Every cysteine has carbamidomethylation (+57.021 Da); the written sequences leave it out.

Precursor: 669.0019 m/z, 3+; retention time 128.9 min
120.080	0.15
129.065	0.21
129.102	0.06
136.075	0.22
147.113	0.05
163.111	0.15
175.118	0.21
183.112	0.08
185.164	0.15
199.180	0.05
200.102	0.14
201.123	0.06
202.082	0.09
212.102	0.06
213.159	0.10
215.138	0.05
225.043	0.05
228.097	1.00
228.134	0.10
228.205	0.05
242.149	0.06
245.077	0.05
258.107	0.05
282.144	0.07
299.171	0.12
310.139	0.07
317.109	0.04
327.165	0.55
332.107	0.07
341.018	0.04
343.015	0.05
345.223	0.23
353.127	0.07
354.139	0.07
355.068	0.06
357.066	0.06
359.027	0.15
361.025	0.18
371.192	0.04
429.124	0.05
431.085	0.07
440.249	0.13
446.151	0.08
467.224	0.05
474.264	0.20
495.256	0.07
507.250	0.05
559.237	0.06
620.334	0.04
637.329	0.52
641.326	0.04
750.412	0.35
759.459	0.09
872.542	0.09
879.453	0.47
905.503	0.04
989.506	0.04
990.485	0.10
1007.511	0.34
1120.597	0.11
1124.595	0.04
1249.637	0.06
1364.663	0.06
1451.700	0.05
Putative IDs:
* [Acetyl]-GQVLNSDELQELYEGLR	fairly confident, 90%
Modified residues: acetylation on the N-terminus; Chemical formula: C86H137N23O32; Calculated monoisotopic mass: 2003.9800 Da; Precursor error: +1.9 ppm; Cleavages seen: 14 of 16; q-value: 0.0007; Protein's organism: Homo sapiens; Observed mass: 2003.984 Da; Stretches of unproven order: G1-Q2, G15-L16
Fragment assignments: 175.118 (y1); 345.223 (y3); 474.264 (y4); 637.329 (y5); 750.412 (y6); 879.453 (y7); 1007.511 (y8); 1120.597 (y9); 1249.637 (y10); 1364.663 (y11); 1451.700 (y12); 228.097 (b2); 327.165 (b3); 440.249 (b4); 641.326 (b6); 989.506 (y8-H2O); 990.485 (y8-NH3); 495.256 (y8-H2O 2+); 310.139 (b3-NH3); 200.102 (a2); 299.171 (a3); 185.164 (int VL-CO); 202.082 (int NS); 213.159 (int VL); 228.134 (int QV); 242.149 (int LQ); 245.077 (int DE); 258.107 (int QE); 317.109 (int NSD); 332.107 (int SDE); 371.192 (int ELQ); 446.151 (int NSDE); 136.075 (Y immonium)

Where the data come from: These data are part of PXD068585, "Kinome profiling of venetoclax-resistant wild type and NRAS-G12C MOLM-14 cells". The specimen is from Homo sapiens. The study asks how acute myeloid leukemia cells become resistant to venetoclax and gilteritinib, with RAS pathway stimulation as the suspected cause. Kinome profiling by multiplexed kinase inhibitor bead enrichment compared MOLM-14 cells with wild type or G12C-mutant NRAS, either treatment-naive or venetoclax resistant. Sample details: strain: MOLM-14; material: cells; genotype: NRAS G12C; extract: multiplexed kinase inhibitor bead enrichment. Enzyme used for proteolysis: trypsin. MS instrument: Q Exactive HF | fragmentation: HCD.